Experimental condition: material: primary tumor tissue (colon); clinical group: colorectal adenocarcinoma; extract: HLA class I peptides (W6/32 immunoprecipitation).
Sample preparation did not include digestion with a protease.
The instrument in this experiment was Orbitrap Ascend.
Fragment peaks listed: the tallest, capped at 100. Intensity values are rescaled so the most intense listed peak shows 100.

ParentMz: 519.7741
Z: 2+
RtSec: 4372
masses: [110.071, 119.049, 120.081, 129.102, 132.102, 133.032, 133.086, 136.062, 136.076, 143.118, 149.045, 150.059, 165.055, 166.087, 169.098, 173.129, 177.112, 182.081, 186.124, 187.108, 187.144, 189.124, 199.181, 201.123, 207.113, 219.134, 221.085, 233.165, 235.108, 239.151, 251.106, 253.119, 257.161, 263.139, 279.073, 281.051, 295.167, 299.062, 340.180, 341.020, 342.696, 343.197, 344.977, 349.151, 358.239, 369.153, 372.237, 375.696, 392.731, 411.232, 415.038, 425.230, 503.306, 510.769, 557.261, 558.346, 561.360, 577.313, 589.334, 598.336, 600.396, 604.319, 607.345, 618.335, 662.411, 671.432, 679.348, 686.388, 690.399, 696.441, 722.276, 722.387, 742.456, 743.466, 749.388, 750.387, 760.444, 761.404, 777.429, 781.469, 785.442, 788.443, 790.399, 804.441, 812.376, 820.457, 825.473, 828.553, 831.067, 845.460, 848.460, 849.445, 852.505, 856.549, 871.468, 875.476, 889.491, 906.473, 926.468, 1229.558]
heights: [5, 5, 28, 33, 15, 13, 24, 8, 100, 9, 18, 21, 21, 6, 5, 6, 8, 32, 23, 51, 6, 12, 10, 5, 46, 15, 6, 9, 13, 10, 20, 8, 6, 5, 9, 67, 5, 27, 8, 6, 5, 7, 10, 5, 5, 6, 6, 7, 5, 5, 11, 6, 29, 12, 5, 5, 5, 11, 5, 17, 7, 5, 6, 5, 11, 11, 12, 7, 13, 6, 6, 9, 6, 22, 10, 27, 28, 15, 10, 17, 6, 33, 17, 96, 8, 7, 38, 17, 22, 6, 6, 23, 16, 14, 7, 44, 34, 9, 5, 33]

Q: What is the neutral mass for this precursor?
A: Multiplying (m/z − 1.00728) by 2 gives a neutral mass of 1037.534 Da.

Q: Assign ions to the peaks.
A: y1 +M (150.059) | y2 +T (251.106) | y5 +RGL (577.313) | y6 +L (690.399) | y7 +N (804.441) | y8 +A (875.476) | b2 +YA (235.108) | b3 +N (349.151) | b5 +LR (618.335) | b7 +GL (788.443) | b8 +T (889.491) | a2 (207.113) | a7 (760.444) | precursor-18^2 (510.769) | imm Y (136.076)

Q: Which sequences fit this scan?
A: YANLRGLTM [confident, 99%]